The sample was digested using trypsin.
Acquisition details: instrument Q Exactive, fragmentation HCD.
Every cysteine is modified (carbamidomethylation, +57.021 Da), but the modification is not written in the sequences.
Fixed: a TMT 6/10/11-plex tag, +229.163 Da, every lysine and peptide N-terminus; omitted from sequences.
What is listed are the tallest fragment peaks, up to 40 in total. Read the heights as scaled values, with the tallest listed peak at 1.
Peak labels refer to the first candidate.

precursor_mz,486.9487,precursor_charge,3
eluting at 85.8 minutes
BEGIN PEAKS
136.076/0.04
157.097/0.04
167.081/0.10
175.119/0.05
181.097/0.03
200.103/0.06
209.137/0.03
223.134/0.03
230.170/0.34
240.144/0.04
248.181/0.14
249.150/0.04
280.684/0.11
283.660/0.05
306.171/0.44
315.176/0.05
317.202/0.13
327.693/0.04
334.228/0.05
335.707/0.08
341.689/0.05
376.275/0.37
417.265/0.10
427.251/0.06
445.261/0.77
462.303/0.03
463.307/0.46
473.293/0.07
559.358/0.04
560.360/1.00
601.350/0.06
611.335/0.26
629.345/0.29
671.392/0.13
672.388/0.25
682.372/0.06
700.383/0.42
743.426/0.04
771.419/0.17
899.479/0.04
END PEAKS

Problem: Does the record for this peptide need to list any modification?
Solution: No, none.

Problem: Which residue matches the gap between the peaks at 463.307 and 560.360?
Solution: Observed 97.053, residue mass 97.053, matched to proline (P).

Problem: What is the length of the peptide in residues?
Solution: The peptide has 10 residues.

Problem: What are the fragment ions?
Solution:
y1 +K 376.275
y2 +S 463.307
y3 +P 560.360
y3^2 280.684
b1 +S 317.202
b2 +Q 445.261
b4 +PS 629.345
b5 +A 700.383
b6 +A 771.419
b7 +Q 899.479
y4-17 671.392
y4-18^2 335.707
b2-18 427.251
b4-18 611.335
b5-18 682.372
a2 417.265
a4 601.350
a5 672.388
a6 743.426
internal-AQ 200.103
whole tag 230.170

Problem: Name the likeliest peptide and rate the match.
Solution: SQPSAAQPSK (prob. 99%)

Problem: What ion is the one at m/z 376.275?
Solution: m/z 376.275 is assigned as y1, that is, the last residue (K), charge 1+.